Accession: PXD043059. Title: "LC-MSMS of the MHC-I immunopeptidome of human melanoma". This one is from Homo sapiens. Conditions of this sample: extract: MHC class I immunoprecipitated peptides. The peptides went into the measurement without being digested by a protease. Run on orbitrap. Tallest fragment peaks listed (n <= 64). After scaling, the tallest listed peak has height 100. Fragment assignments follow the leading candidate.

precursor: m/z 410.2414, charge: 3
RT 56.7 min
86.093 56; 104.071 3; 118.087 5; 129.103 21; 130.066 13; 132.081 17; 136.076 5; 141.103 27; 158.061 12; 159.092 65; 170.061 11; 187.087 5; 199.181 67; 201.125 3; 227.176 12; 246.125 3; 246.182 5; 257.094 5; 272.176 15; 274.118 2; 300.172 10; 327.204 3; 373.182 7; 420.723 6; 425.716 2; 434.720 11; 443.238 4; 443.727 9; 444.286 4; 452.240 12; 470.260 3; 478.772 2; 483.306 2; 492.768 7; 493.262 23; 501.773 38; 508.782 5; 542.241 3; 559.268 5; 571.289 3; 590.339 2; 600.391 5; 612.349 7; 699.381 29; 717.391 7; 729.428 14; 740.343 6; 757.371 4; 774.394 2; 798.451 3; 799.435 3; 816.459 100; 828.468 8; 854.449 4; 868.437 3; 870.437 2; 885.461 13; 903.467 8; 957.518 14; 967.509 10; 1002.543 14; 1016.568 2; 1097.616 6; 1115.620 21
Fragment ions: 118.087 is y1; 246.182 is y2; 444.286 is y4; 600.391 is y5; 729.428 is y6; 816.459 is y7; 1002.543 is y8; 501.773 is y8^2+; 1115.620 is y9; 227.176 is b2; 798.451 is y7-H2O; 799.435 is y7-NH3; 492.768 is y8-H2O^2+; 493.262 is y8-NH3^2+; 1097.616 is y9-H2O; 199.181 is a2; 246.125 is int WS-CO; 272.176 is int LW-CO; 274.118 is int WS; 300.172 is int LW; 327.204 is int PTK; 373.182 is int SER; 483.306 is int RPTK; 559.268 is int WSER; 159.092 is imm. W
Peptide candidates:
1. ILWSERPTKV: secure, 99%
PTMs: none
Molecular formula: C57H93N15O15
Calculated monoisotopic mass: 1227.6976 Da
Protein match: F-box/LRR-repeat protein 4 (FBXL4, Q9UKA2)